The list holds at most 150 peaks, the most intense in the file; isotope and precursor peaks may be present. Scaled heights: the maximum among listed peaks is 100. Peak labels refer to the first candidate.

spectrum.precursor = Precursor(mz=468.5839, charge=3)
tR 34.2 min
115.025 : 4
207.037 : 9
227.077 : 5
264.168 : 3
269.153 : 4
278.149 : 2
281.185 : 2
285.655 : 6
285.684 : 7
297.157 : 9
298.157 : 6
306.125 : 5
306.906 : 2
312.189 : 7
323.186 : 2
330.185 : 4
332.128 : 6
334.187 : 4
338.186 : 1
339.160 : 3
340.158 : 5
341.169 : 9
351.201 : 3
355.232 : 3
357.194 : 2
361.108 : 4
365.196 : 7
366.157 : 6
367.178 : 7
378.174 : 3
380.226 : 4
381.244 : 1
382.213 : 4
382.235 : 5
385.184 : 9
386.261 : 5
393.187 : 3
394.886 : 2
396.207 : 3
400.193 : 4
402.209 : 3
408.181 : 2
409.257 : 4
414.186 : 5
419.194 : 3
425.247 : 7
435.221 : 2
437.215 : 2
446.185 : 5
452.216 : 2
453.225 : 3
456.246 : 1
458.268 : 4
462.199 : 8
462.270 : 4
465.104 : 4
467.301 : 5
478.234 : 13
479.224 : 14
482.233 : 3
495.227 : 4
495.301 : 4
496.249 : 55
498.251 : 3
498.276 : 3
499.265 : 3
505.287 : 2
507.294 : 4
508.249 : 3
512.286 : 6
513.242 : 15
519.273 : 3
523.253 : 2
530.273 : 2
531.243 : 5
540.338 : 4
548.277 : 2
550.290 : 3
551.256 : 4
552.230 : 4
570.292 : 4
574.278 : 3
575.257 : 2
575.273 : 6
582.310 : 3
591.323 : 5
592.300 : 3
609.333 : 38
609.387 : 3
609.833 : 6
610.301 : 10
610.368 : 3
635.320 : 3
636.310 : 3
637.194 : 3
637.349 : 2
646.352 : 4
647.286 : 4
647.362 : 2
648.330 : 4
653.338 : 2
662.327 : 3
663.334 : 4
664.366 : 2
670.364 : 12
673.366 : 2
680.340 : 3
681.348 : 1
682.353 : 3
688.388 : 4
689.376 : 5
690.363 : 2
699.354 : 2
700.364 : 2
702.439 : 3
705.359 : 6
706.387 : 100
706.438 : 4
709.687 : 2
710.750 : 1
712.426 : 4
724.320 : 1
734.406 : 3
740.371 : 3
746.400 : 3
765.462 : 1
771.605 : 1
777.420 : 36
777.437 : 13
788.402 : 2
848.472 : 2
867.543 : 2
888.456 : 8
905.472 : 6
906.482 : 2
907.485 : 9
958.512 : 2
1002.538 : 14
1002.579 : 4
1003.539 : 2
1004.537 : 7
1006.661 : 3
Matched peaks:
- y2, 338.19
- y4, 496.25
- y5, 609.33
- y6, 706.39
- y7, 777.42
- y8, 905.47
- y9, 1002.54
- b3, 402.21
- b4, 499.27
- y3-17, 378.17
- y4-18, 478.23
- y4-17, 479.22
- y5-18, 591.32
- y5-17, 592.30
- y8-17, 888.46
- b3-17, 385.18
- b4-17, 482.23
- b5-17, 610.30
- b6-18, 680.34
- b6-17^2, 341.17
- int(PQA), 297.16
- int(PIT), 312.19
- int(KPQA), 425.25
- int(ITGY), 435.22
- int(PQAPI), 507.29
- b6-18 iso1, 681.35
- y8 iso1, 906.48
- y9 iso1, 1003.54
Best candidate: WSKPQAPITGYR [confident]
Modified residues: none
Chemical formula: C65H98N18O17
Calculated monoisotopic mass: 1402.7357 Da
Share of listed intensity explained: 46%
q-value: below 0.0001
Neutral mass: 1402.730 Da
Order not fixed by the main ion series: W1-K3, T9-G10, Y11-R12

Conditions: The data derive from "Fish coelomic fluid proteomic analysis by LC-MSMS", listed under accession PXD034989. Peptides were produced with trypsin as the protease. MS/MS acquired on timsTOF Pro.